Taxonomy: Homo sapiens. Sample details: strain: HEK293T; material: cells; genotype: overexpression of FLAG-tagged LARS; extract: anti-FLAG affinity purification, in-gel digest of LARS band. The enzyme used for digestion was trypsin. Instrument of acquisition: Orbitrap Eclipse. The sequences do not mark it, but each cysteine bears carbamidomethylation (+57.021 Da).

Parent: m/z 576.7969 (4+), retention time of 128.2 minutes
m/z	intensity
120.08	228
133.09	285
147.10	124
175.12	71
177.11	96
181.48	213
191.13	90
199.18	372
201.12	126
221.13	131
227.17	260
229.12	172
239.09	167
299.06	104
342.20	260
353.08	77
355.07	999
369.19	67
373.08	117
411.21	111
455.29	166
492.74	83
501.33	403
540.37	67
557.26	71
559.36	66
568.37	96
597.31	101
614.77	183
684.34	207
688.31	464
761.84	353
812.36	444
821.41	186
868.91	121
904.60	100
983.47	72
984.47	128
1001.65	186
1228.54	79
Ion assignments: 175.12 (y1 +R), 597.31 (y5), 684.34 (y6 +S), 821.41 (y7 +H), 411.21 (y7(2+)), 984.47 (y8 +Y), 492.74 (y8(2+)), 557.26 (y9(2+) +E), 1228.54 (y10 +D), 614.77 (y10(2+)), 688.31 (y11(2+) +F), 761.84 (y12(2+) +F), 812.36 (y13(2+) +T), 868.91 (y14(2+) +I), 227.17 (b2 +LL), 455.29 (b4 +LD), 568.37 (b5 +L), 199.18 (a2), 201.12 (internal-LD-CO), 229.12 (internal-LD), 342.20 (internal-LLD), 120.08 (imm. F)
First choice: LLLDLITFFDEYHSGHIDR, 0.99
Error: -0.1 ppm
Bonds covered: 13 of 18
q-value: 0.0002
From protein: Nuclear pore complex protein Nup93 (NUP93, Q8N1F7)
Residues: 691-709
Protein's organism: Homo sapiens
Neutral mass: 2303.158 Da
Order not fixed by the main ion series: L3-D4, G15-D18